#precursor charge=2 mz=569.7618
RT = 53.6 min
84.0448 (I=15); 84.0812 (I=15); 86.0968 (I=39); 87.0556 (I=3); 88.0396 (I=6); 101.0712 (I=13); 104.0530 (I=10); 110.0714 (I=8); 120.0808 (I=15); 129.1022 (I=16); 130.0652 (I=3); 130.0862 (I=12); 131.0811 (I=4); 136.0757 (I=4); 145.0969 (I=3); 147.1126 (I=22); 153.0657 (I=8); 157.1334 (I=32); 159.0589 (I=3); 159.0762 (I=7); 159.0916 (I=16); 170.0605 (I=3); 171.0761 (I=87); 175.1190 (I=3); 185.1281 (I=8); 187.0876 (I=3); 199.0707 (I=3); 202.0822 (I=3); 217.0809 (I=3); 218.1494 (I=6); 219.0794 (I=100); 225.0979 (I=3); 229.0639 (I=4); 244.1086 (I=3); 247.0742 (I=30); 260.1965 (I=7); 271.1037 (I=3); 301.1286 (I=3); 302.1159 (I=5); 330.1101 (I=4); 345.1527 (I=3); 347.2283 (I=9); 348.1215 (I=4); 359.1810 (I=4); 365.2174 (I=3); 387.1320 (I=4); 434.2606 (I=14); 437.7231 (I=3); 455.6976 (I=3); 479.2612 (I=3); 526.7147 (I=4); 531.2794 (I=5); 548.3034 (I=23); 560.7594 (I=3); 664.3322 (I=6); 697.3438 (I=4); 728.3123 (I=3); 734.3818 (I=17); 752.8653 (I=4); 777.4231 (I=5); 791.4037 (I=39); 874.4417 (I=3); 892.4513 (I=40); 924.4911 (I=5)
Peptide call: DMTGWNSSLK
Match confidence: near certain, 99%
Mods: none
Explained intensity: 64%
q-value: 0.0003
Protein: Uncharacterized protein (PBR_1968, D8DWD8)
Taxon: Segatella baroniae
Fragment annotation:
84.0448 (I=15) "none"; 84.0812 (I=15) "K-NH3 immonium"; 86.0968 (I=39) "L/I immonium"; 87.0556 (I=3) "N immonium"; 88.0396 (I=6) "a1"; 101.0712 (I=13) "none"; 104.0530 (I=10) "M immonium"; 110.0714 (I=8) "none"; 120.0808 (I=15) "none"; 129.1022 (I=16) "y1-H2O"; 130.0652 (I=3) "none"; 130.0862 (I=12) "y1-NH3"; 131.0811 (I=4) "internal TG-CO"; 136.0757 (I=4) "none"; 145.0969 (I=3) "none"; 147.1126 (I=22) "y1"; 153.0657 (I=8) "none"; 157.1334 (I=32) "none"; 159.0589 (I=3) "none"; 159.0762 (I=7) "internal TG"; 159.0916 (I=16) "W immonium"; 170.0605 (I=3) "none"; 171.0761 (I=87) "none"; 175.1190 (I=3) "none"; 185.1281 (I=8) "none"; 187.0876 (I=3) "none"; 199.0707 (I=3) "none"; 202.0822 (I=3) "internal NS"; 217.0809 (I=3) "none"; 218.1494 (I=6) "none"; 219.0794 (I=100) "a2"; 225.0979 (I=3) "none"; 229.0639 (I=4) "b2-H2O"; 244.1086 (I=3) "internal GW"; 247.0742 (I=30) "b2"; 260.1965 (I=7) "y2"; 271.1037 (I=3) "none"; 301.1286 (I=3) "internal WN"; 302.1159 (I=5) "none"; 330.1101 (I=4) "b3-H2O"; 345.1527 (I=3) "internal TGW"; 347.2283 (I=9) "y3"; 348.1215 (I=4) "b3"; 359.1810 (I=4) "y6-NH3++"; 365.2174 (I=3) "none"; 387.1320 (I=4) "b4-H2O"; 434.2606 (I=14) "y4"; 437.7231 (I=3) "y8-H2O++"; 455.6976 (I=3) "none"; 479.2612 (I=3) "none"; 526.7147 (I=4) "none"; 531.2794 (I=5) "y5-NH3"; 548.3034 (I=23) "y5"; 560.7594 (I=3) "precursor-H2O++"; 664.3322 (I=6) "none"; 697.3438 (I=4) "none"; 728.3123 (I=3) "none"; 734.3818 (I=17) "y6"; 752.8653 (I=4) "none"; 777.4231 (I=5) "none"; 791.4037 (I=39) "y7"; 874.4417 (I=3) "y8-H2O"; 892.4513 (I=40) "y8"; 924.4911 (I=5) "none"
Likely interfering peptide: ALQSGTSHFLGQNFAK (3+, m/z 569.29): 185.1281: b2 | 218.1494: y2 | 365.2174: y3 | 479.2612: y4 | 777.4231: y7 | 924.4911: y8

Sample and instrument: Sample species: Segatella baroniae B14. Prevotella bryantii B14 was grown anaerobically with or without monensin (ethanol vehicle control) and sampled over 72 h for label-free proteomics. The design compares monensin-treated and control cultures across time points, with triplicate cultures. Experimental condition: strain: B14; material: cells; medium: M2-B. Digestion enzyme: trypsin. Spectra from Q Exactive HF, fragmentation method HCD.